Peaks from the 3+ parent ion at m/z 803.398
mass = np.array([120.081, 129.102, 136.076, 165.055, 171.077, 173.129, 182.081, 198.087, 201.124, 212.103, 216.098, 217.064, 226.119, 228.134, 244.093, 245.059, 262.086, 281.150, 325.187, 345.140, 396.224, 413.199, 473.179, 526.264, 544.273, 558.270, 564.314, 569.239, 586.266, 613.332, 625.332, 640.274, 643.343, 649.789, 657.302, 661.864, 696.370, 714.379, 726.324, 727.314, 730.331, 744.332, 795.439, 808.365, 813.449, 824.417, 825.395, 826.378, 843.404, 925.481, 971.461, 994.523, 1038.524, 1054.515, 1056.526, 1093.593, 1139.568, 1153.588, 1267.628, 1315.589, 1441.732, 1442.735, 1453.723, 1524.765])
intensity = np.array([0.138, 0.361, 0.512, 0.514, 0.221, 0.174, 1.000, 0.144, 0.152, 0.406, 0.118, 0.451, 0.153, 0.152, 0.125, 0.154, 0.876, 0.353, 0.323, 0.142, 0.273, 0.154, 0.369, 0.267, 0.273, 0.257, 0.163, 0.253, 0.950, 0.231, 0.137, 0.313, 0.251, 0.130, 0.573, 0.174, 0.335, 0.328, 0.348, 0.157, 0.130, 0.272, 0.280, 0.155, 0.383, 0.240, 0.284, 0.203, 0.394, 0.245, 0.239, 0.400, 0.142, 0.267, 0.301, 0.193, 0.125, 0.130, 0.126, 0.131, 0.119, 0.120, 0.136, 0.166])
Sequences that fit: {"M(ox)NPNIASVQTNEVGLKQADTVY": "very high"}
Monoisotopic mass: 2407.1689 Da
Bonds covered: 12 of 21
Species: Homo sapiens
Neutral mass: 2407.172 Da
Matched peaks:
imm Y	136.08
internal TV-CO	173.13
y1	182.08
b2-CH4SO	198.09
internal TV	201.12
internal NP	212.10
internal TN	216.10
internal NI	228.13
internal NE	244.09
b2-NH3	245.06
b2	262.09
y2	281.15
internal PNI	325.19
internal TNE	345.14
internal PNIA	396.22
b4	473.18
a5	558.27
b5-NH3	569.24
b5	586.27
b6-NH3	640.27
b6	657.30
b7-H2O	726.32
b7-NH3	727.31
b7	744.33
y7	824.42
b8-H2O	825.40
b8-NH3	826.38
b8	843.40
b9	971.46
y9	994.52
y10	1093.59
b12	1315.59

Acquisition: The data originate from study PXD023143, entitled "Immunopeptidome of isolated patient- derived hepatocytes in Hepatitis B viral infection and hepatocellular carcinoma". The origin of the sample is Homo sapiens. The peptides were analyzed without enzymatic digestion. These are HCD spectra acquired on Orbitrap Fusion Lumos.